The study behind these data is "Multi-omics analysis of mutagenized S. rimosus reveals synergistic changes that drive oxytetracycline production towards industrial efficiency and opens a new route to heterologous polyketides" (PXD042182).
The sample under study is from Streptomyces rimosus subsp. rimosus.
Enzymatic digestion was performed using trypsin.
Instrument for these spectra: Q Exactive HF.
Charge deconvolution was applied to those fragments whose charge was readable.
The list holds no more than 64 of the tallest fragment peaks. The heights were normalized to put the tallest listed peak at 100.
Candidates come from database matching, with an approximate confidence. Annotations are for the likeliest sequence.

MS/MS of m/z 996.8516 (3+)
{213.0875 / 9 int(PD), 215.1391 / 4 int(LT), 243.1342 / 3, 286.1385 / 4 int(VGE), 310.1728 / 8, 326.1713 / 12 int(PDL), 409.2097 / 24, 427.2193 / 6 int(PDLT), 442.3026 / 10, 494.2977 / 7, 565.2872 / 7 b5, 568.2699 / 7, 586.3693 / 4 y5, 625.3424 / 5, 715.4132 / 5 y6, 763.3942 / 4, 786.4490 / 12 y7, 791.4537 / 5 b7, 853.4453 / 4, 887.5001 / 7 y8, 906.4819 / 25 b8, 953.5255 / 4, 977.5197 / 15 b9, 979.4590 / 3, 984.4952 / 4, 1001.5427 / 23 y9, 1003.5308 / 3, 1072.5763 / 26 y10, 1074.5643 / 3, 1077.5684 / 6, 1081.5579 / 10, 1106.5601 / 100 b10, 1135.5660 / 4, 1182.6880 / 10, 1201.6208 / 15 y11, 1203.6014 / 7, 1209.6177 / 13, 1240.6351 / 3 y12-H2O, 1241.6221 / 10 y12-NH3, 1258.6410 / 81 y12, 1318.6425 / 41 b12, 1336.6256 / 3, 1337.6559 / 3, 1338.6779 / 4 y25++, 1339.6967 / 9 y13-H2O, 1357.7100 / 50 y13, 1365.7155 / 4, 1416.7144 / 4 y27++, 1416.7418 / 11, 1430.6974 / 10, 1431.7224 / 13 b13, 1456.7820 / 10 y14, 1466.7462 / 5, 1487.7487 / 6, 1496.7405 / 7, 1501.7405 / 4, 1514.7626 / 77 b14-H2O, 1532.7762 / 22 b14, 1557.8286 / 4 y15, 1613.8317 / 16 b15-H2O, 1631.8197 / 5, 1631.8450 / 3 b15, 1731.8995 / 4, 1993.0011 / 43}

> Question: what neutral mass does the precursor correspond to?
The expression (m/z − 1.00728) × 3 evaluates to 2987.533 Da.

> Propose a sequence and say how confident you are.
RGVHDLLDAEPDLTVVGEANTAEQALVR
Match probability: 0.99

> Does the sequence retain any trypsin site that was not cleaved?
The number of missed sites is 1: after R1.